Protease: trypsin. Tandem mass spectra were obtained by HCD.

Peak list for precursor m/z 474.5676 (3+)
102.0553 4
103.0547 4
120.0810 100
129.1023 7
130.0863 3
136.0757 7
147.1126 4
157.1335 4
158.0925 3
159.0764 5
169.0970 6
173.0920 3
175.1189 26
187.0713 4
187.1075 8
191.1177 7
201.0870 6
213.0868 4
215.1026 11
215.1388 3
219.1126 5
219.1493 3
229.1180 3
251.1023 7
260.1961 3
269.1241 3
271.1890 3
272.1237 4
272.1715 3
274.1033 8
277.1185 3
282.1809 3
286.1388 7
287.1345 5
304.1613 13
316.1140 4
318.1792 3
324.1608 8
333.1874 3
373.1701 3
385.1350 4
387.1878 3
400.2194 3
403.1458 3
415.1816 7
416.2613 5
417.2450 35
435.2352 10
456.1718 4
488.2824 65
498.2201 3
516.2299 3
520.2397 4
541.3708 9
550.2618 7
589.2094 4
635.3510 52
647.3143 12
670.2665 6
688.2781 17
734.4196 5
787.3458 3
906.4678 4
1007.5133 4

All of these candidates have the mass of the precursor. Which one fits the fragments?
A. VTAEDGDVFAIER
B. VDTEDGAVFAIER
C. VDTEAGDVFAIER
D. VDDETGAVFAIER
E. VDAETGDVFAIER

Option E: VDAETGDVFAIER. The number of matched b and y ions is 11 for A, 10 for B, 12 for C, 10 for D and 15 for E.

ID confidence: very high, 99%
Fragment assignments:
102.0553  imm. E
120.0810  imm. F
158.0925  y1-NH3
159.0764  internal TG
173.0920  internal AE-CO
175.1189  y1
187.0713  internal DA
187.1075  a2
191.1177  internal FA-CO
201.0870  internal AE
215.1026  b2
219.1126  internal FA
272.1237  internal GDV
274.1033  internal TGD
286.1388  b3
287.1345  y2-NH3
304.1613  y2
316.1140  internal DAE
318.1792  y5^2+
373.1701  internal TGDV
387.1878  a4
400.2194  y3-NH3
403.1458  internal ETGD
415.1816  b4
417.2450  y3
488.2824  y4
498.2201  b5-H2O
516.2299  b5
635.3510  y5
670.2665  b7-H2O
688.2781  b7
734.4196  y6
787.3458  b8
906.4678  y8
1007.5133  y9